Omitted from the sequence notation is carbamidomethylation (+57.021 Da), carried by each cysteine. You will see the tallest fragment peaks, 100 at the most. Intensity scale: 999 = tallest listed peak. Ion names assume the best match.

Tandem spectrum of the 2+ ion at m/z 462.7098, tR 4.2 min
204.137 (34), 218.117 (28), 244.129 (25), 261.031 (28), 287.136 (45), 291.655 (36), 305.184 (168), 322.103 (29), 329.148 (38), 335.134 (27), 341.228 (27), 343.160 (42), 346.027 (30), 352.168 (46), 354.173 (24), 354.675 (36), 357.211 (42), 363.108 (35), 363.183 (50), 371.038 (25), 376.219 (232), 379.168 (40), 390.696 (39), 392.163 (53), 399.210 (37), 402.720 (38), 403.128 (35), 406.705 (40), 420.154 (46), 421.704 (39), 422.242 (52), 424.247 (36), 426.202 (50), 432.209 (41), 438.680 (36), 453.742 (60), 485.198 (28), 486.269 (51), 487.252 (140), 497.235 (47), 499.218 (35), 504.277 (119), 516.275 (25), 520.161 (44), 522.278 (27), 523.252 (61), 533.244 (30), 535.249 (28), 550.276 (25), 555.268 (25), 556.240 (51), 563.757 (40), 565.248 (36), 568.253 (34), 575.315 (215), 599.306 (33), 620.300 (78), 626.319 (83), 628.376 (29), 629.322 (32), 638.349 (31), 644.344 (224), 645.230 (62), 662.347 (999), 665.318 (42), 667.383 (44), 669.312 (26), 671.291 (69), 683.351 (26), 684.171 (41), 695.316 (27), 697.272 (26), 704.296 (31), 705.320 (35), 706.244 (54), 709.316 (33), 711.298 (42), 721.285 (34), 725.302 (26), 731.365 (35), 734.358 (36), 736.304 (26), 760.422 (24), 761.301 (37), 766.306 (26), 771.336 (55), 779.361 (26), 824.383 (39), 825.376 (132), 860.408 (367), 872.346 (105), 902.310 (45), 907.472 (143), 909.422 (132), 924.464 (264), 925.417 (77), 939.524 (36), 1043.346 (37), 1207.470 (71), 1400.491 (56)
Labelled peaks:
204.137  y2
305.184  y3
376.219  y4
504.277  y5
575.315  y6
662.347  y7
721.285  b7
486.269  y5-H2O
487.252  y5-NH3
244.129  y5-NH3++
644.344  y7-H2O
403.128  b4-H2O
485.198  b5-CH4SO
556.240  b6-CH4SO
322.103  a3
287.136  int(SAQ)
Rank 1: DM[Oxidation]SAQATGK
ID confidence: confident
Error: +3.5 ppm
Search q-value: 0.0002
From protein: Alanine--tRNA ligase, cytoplasmic (Aars1, Q8BGQ7)
Location: 935-943
Protein's organism: Mus musculus
Neutral mass: 923.405 Da
Residues the ladder does not order: D1-M2, G8-K9

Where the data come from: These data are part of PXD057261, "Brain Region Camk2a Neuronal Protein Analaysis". This sample is of Mus musculus origin. Experimental condition: extract: BONCAT-labelled protein enrichment (DBCO beads). Digested with trypsin. MS/MS acquired on timsTOF Pro.